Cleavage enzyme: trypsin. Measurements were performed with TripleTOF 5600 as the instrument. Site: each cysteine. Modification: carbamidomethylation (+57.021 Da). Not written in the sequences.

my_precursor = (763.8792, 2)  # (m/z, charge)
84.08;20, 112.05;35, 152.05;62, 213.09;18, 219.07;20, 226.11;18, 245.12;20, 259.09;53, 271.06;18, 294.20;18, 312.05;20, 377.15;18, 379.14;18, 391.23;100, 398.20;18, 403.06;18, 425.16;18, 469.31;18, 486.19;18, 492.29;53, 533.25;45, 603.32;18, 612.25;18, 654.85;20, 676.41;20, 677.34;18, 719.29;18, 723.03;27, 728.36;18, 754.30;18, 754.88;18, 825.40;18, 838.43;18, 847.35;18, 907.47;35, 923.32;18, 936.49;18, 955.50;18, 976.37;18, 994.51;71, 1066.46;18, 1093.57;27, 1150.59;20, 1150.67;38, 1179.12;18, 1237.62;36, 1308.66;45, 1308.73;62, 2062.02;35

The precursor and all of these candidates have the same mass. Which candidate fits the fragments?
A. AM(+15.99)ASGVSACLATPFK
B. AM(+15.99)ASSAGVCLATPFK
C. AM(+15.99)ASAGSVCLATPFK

Choice A, AM(+15.99)ASGVSACLATPFK. Counting the matched b and y ions gives 10 for A, 7 for B and 7 for C.

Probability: 0.99
Peak assignments:
391.23	y3 +PFK
676.41	y6 +LAT
907.47	y8 +AC
994.51	y9 +S
1093.57	y10 +V
1150.59	y11 +G
1237.62	y12 +S
1308.66	y13 +A
728.36	y14++ +M(+15.99)
377.15	b4
754.88	p-H2O++